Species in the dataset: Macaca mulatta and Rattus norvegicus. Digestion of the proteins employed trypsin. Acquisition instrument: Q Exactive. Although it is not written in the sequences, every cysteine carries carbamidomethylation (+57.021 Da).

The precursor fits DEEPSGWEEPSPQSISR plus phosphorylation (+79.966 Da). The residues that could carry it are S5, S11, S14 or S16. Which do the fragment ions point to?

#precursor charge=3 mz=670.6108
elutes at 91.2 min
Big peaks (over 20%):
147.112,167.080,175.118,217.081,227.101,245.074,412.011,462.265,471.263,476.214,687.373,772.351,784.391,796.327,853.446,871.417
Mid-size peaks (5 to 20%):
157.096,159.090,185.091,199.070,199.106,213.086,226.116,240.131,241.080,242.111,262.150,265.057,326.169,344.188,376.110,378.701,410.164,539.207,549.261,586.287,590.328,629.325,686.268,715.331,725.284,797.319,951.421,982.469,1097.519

Result: site S11, DEEPSGWEEPS(ph)PQSISR. Ion(s) y(4) at 462.265, y(5) at 590.328 and y(6) at 687.373: match for S11, no match for S14. ion(s): y(4) at 462.265, y(5) at 590.328 and y(6) at 687.373 | fits: S11 | does not fit: S16. There is a fit between y(8)++ at 476.214 and y(8) at 951.421 and S11, and none between y(8)++ at 476.214 and y(8) at 951.421 and S5.

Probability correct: 99%
Fragment annotation: 175.118 (y(1)) | 262.150 (y(2)) | 462.265 (y(4)) | 590.328 (y(5)) | 687.373 (y(6)) | 344.188 (y(6)++) | 951.421 (y(8)) | 476.214 (y(8)++) | 245.074 (b(2)) | 378.701 (y(7)-H3PO4++) | 853.446 (y(8)-H3PO4) | 217.081 (a(2)) | 157.096 (internal PS-CO) | 167.080 (internal PS-H2O) | 185.091 (internal PS) | 199.106 (internal EP-CO) | 226.116 (internal PQ) | 227.101 (internal EP) | 242.111 (internal PSG) | 265.057 (internal PS(ph)) | 686.268 (internal PSGWEE) | 159.090 (immonium W)